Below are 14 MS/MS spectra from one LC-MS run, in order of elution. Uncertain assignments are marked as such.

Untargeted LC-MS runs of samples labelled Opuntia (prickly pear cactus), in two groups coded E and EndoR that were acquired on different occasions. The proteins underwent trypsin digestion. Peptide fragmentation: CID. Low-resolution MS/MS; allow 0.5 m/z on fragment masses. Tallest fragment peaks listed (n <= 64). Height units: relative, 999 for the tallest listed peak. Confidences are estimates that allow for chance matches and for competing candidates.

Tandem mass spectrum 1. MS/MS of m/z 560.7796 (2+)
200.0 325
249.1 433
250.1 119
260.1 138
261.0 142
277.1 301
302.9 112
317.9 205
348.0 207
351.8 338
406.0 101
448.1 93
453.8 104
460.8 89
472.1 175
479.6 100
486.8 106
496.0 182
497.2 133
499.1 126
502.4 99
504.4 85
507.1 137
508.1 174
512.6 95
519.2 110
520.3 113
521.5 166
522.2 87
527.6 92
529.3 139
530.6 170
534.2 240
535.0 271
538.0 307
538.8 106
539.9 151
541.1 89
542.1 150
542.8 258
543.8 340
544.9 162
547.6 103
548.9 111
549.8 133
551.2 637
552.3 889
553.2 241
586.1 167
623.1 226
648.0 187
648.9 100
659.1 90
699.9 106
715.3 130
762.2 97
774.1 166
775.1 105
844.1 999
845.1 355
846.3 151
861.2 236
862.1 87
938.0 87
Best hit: YLEENPDIK
How sure: 65%
Could also be: YLEENPEVK, 10%
Another sequence also explains some of the peaks.
Peak labels, assuming the first: 249.1 is a2, 260.1 is y2, 277.1 is b2, 406.0 is b3, 472.1 is y4, 535.0 is b4, 586.1 is y5, 715.3 is y6, 844.1 is y7, 845.1 is y7 isotope, 861.2 is b7, 862.1 is b7 isotope

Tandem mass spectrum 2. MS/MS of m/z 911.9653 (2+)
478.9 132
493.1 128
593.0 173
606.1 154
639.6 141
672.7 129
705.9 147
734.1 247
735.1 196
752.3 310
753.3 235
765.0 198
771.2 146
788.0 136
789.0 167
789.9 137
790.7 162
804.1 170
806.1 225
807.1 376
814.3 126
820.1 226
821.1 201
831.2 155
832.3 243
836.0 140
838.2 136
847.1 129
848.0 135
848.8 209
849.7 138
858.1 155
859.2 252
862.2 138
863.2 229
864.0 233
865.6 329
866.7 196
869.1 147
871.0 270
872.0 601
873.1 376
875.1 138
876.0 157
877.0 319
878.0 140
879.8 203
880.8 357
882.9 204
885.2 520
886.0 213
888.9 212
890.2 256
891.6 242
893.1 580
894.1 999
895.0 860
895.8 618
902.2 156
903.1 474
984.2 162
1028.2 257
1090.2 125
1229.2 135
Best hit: unidentified

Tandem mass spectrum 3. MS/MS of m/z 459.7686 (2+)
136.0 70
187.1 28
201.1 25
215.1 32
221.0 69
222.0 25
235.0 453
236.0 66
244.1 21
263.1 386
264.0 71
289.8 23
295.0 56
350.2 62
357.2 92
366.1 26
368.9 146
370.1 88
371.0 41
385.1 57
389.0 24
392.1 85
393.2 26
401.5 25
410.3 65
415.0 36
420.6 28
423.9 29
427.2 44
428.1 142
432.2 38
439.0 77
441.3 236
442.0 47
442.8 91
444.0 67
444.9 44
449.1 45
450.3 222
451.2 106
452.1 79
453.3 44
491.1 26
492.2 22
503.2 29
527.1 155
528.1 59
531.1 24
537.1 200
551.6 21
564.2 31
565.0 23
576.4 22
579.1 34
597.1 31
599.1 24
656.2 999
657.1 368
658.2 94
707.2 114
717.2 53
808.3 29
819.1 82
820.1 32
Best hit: VYEVPALK
How sure: 30%
Peak labels: 136.0 is Imm-Y, 235.0 is a2, 263.1 is b2, 392.1 is b3, 393.2 is b3 isotope, 428.1 is y4, 491.1 is b4, 527.1 is y5, 528.1 is y5 isotope, 656.2 is y6, 657.1 is y6 isotope, 819.1 is y7, 820.1 is y7 isotope

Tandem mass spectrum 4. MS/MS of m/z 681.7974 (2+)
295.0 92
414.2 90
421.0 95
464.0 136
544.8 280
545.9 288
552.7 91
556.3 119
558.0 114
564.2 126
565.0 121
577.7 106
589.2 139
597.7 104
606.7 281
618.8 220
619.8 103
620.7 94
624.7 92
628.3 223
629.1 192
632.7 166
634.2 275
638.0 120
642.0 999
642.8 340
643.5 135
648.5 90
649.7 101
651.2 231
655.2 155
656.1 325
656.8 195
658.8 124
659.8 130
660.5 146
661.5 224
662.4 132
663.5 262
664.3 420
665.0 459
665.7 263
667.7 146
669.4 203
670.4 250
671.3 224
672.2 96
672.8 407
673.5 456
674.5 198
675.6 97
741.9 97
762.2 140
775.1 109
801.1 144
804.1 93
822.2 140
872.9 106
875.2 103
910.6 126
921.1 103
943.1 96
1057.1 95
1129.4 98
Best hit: unknown

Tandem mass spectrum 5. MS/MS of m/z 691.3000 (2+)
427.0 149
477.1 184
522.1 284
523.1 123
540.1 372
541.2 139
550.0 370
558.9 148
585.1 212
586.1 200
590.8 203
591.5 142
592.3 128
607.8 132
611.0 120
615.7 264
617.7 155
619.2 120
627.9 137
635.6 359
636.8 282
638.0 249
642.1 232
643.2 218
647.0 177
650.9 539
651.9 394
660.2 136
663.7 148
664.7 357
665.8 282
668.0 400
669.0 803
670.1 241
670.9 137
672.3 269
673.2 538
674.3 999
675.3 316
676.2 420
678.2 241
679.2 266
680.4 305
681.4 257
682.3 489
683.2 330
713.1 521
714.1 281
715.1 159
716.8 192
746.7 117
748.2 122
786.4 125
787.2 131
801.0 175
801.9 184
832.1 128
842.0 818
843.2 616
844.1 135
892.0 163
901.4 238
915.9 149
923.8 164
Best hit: [-17.0265]-QVDTIEYC[+57.0215]NEK
How sure: 35%
Peak labels: 427.0 is b4, 522.1 is b5-H2O, 523.1 is b5-H2O isotope, 540.1 is b5, 541.2 is b5 isotope, 550.0 is y4, 635.6 is y10 2+, 669.0 is b6, 670.1 is b6 isotope, 682.3 is parent-H2O 2+, 713.1 is y5, 714.1 is y5 isotope, 832.1 is b7, 842.0 is y6

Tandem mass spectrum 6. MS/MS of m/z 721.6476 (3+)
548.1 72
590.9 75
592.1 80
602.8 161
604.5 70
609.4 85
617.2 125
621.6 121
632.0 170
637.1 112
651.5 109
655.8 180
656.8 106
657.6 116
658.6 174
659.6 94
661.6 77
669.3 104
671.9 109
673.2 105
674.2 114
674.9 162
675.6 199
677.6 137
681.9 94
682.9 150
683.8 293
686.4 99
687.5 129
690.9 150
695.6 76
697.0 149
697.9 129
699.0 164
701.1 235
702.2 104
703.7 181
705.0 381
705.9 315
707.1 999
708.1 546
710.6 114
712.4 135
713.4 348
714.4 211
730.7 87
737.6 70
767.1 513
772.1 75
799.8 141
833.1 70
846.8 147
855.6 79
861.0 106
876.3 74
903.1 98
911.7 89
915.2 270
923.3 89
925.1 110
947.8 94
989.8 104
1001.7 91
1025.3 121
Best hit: no confident match

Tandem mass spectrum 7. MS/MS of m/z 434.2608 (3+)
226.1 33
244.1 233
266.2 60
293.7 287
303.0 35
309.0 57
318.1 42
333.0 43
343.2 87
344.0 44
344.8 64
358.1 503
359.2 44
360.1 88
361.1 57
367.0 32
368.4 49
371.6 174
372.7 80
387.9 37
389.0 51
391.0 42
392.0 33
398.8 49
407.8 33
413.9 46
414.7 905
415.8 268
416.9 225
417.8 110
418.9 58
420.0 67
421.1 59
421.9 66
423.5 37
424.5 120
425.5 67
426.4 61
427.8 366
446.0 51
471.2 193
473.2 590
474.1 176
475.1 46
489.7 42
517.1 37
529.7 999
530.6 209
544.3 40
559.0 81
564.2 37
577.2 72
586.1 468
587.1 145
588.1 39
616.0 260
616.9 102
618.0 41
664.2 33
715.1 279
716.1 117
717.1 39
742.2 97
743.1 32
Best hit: VMQSLGVLLNVK
How sure: 60%
Could also be: VM[+15.9949]QALGVLLNVK, 25%
Another sequence also explains some of the peaks.
Peak labels, assuming the first: 293.7 is y5 2+, 343.2 is y6 2+, 358.1 is b7 2+, 360.1 is y3, 371.6 is y7 2+, 414.7 is b8 2+, 446.0 is b4, 471.2 is b9 2+, 473.2 is y4, 474.1 is y4 isotope, 559.0 is b5, 586.1 is y5, 587.1 is y5 isotope, 616.0 is b6, 616.9 is b6 isotope, 715.1 is b7, 716.1 is b7 isotope, 742.2 is y7, 743.1 is y7 isotope

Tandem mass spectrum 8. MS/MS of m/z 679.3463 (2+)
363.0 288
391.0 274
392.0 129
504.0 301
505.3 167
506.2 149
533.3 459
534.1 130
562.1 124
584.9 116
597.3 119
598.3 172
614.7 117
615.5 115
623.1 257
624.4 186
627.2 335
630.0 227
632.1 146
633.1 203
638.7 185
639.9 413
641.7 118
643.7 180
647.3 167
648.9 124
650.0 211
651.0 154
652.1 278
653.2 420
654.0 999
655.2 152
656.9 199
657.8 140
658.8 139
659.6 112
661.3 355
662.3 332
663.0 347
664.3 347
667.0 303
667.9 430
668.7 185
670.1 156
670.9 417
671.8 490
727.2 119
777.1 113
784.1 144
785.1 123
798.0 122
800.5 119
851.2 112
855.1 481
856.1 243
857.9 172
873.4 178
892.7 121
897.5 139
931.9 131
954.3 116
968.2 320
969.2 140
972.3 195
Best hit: unidentified

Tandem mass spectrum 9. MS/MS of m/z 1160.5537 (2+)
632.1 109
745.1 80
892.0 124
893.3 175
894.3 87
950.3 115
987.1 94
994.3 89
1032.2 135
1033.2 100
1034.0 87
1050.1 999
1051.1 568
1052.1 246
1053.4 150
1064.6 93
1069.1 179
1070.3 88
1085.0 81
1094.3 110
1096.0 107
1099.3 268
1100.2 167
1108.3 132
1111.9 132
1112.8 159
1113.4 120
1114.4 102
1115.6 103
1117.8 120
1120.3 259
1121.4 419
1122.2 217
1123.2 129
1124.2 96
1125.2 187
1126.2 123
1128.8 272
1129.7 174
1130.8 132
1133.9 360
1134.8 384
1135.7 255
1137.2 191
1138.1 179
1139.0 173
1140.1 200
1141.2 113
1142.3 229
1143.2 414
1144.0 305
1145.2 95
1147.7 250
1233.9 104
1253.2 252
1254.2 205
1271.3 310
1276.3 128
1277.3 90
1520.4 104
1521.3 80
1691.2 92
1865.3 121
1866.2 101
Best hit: WNYAPELLGEPSLSDSSETPK
How sure: 30%
Could also be: RIGADTGRGGVATGGDAAEM[+15.9949]AQSR, 10%
Another sequence also explains some of the peaks.
Peak labels, assuming the first: 632.1 is b5, 1050.1 is y10, 1051.1 is y10 isotope, 1147.7 is y11

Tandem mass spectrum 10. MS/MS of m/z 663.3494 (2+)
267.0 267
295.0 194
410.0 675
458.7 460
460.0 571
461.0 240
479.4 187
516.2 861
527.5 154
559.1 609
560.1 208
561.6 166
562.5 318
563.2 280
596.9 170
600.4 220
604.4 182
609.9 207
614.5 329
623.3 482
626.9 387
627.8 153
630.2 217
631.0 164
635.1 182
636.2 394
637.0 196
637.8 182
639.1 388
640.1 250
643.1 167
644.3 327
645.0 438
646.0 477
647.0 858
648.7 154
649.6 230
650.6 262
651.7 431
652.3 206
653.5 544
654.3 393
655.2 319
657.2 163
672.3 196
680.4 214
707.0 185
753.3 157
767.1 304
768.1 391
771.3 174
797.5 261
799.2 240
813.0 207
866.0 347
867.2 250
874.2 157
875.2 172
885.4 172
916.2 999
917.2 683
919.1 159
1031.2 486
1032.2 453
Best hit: none found

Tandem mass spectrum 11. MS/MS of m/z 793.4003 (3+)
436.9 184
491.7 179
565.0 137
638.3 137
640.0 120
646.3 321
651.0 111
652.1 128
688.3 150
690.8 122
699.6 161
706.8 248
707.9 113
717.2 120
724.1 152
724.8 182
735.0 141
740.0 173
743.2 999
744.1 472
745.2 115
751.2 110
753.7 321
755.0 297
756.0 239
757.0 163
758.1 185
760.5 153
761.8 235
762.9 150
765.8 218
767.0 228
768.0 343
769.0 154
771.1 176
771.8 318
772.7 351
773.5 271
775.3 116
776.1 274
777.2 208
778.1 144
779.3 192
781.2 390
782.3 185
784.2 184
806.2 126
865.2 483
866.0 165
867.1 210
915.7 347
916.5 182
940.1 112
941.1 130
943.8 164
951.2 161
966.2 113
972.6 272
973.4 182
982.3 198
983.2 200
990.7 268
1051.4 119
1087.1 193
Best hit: LVDGLGGSGLAM[+15.9949]PVEVVQFC[+57.0215]WK
How sure: 55%
Peak labels: 640.0 is y4, 646.3 is y10 2+, 706.8 is b15 2+, 768.0 is y5, 769.0 is y5 isotope, 867.1 is y6, 940.1 is b11, 966.2 is y7, 1087.1 is b12

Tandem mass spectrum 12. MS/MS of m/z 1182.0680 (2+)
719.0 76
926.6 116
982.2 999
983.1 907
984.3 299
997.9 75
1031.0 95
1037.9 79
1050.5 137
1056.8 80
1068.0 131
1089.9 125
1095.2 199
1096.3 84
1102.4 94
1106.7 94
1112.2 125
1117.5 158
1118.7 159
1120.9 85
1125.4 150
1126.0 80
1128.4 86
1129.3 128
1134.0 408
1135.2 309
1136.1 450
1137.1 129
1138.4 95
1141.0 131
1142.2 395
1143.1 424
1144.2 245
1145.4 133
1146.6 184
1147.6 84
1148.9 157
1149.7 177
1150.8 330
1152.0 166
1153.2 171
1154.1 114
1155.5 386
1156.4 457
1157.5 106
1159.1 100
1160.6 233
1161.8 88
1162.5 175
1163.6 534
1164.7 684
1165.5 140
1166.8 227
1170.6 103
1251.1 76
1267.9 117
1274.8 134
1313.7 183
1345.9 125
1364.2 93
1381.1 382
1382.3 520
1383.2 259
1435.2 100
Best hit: no confident match

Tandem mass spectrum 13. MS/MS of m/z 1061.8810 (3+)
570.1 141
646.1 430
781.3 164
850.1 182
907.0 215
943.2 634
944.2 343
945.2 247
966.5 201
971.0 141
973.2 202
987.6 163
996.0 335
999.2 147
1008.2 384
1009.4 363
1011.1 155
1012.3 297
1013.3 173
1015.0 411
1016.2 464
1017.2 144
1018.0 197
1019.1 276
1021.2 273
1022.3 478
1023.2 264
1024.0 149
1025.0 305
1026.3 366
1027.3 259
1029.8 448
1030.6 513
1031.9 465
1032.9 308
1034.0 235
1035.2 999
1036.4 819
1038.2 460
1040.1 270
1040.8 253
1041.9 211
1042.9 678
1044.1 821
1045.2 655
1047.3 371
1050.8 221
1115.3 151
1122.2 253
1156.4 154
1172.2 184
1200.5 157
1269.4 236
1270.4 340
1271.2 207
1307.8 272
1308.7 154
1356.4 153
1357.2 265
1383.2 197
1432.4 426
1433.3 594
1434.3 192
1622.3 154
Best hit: not identified

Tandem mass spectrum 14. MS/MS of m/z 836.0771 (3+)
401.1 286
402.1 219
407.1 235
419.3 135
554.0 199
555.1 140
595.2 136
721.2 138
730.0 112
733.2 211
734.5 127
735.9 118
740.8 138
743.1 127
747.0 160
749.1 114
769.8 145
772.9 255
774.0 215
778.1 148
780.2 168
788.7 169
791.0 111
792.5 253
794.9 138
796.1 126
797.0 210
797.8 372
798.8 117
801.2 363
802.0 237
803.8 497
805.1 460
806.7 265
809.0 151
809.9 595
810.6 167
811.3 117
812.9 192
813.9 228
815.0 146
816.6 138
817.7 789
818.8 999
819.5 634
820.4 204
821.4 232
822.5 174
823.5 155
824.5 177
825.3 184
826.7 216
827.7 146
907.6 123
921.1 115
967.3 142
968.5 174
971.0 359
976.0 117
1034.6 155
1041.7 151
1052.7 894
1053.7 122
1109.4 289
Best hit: no confident match